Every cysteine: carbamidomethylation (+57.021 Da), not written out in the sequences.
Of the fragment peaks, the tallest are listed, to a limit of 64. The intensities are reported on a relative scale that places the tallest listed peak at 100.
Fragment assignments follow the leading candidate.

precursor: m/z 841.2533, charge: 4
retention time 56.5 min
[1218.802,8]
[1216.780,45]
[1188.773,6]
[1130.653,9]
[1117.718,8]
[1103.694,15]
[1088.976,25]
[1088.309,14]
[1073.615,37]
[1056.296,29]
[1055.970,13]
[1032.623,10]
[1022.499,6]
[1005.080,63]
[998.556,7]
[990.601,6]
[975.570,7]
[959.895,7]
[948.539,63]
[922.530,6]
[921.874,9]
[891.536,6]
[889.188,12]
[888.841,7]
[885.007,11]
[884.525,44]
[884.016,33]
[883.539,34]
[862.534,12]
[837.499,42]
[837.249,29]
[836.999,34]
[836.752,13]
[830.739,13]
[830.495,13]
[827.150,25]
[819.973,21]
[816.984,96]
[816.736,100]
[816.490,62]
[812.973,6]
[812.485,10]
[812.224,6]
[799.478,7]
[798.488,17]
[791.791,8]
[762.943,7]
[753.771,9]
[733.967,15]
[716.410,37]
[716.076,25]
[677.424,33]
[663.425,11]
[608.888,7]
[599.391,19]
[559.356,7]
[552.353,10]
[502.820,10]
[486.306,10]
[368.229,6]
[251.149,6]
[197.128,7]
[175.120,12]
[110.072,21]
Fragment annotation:
175.120 y1
486.306 y4
599.391 y5
812.485 y7
883.539 y8
998.556 y9
762.943 y14^2+
819.973 y15^2+
884.016 y16^2+
948.539 y17^2+
1005.080 y18^2+
1073.615 y19^2+
716.076 y19^3+
753.771 y20^3+
975.570 y26^3+
1055.970 y29^3+
1088.309 y30^3+
816.490 y30^4+
197.128 b2
891.536 b9
990.601 b10
1103.694 b11
552.353 b11^2+
1216.780 b12
608.888 b12^2+
677.424 b13^2+
733.967 b14^2+
798.488 b15^2+
862.534 b16^2+
827.150 b23^3+
888.841 b25^3+
921.874 b26^3+
368.229 y3-17
836.752 precursor-18^4+
836.999 precursor-17^4+
251.149 int. LH
110.072 Imm-H
716.410 y19^3+ 13C
816.736 y30^4+ 13C
816.984 y30^4+ 13C2
837.249 precursor-17^4+ 13C
837.499 precursor-17^4+ 13C2
884.525 y16^2+ 13C
1056.296 y29^3+ 13C
Sequence: VPAGLPRSLVLLHLEKNAIRSVDANVLTPIR
Reliability: high
Modified residues: none
Chemical formula: C151H261N45O41
Calculated mass: 3360.9722 Da
Precursor error: +3.5 ppm
Species: Homo sapiens
Order not fixed by the main ion series: A3-L5, P6-L9, A18-V22, T28-I30

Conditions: The sample comes from Homo sapiens. Proteins were subjected to digestion with trypsin. MS2 fragmentation method: HCD.